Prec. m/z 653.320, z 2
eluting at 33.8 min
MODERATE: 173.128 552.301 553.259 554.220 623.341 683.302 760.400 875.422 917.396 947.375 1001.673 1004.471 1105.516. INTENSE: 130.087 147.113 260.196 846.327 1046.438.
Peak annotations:
ion	m/z
y1 +K	147.113
y2 +I	260.196
y4 +YE	552.301
y5 +A	623.341
y6 +H	760.400
y7 +D	875.422
y8 +E	1004.471
y9 +T	1105.516
y9 2+	553.259
b6	683.302
b8 +AY	917.396
b9 +E	1046.438
y1-NH3	130.087
a2	173.128
Plausible peptides:
  VTTEDHAYEIK (0.99)
PTMs: none | Formula: C57H88N14O21 | Theoretical neutral mass: 1304.6248 Da | Bonds covered: 9 of 10 | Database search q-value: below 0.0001 | Source protein: [fructose-bisphosphate aldolase]-lysine N-methyltransferase (KK1_041335, A0A151R4K2) | Protein positions: 249-259 | Residues whose order the peaks leave open: V1-T2

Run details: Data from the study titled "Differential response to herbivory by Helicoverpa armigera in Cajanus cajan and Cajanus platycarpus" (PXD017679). Source species: Cajanus cajan. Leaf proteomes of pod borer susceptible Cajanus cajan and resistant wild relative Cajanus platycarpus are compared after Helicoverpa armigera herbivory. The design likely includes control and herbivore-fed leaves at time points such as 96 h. Recorded for this sample: material: leaf. The peptides result from digestion with trypsin. Note that the instrument was Q Exactive HF.